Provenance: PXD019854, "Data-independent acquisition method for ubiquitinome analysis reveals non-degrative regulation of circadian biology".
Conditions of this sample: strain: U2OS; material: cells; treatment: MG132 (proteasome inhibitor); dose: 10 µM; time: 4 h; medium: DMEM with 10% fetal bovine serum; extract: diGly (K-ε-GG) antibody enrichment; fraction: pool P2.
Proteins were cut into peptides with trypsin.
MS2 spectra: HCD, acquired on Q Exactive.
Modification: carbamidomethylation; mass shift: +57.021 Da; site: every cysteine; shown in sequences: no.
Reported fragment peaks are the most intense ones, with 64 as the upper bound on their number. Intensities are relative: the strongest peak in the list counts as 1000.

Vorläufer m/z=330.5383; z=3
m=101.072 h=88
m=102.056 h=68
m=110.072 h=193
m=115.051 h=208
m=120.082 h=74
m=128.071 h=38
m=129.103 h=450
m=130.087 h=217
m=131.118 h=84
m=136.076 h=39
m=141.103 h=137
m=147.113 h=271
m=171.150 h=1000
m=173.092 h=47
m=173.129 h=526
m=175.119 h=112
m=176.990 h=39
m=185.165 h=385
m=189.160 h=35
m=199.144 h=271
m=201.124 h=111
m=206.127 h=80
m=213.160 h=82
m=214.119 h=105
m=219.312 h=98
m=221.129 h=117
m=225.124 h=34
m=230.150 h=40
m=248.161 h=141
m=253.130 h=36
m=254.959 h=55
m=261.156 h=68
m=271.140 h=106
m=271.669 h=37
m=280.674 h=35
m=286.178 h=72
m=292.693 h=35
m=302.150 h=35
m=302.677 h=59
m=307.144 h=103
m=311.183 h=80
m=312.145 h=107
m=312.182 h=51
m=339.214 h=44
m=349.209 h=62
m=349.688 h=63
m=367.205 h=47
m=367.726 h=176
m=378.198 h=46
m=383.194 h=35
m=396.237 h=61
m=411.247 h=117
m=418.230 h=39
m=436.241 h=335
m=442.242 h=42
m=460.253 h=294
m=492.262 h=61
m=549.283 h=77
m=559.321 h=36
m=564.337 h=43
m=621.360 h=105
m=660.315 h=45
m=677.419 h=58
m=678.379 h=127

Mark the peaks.
147.113 [y1 +K], 248.161 [y2 +T], 349.209 [y3 +T], 436.241 [y4 +S], 678.379 [y5 +K[+114.0429]], 396.237 [y6++ +L], 199.144 [b2 +VV], 129.103 [y1-H2O], 130.087 [y1-NH3], 230.150 [y2-H2O], 418.230 [y4-H2O], 171.150 [a2]

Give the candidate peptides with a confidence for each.
VVLK[+114.0429]STTK
Reliability: high, 99%
Other contenders: -

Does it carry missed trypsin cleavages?
There are none.

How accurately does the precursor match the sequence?
Calc. m/z 330.5378, error +1.4 ppm.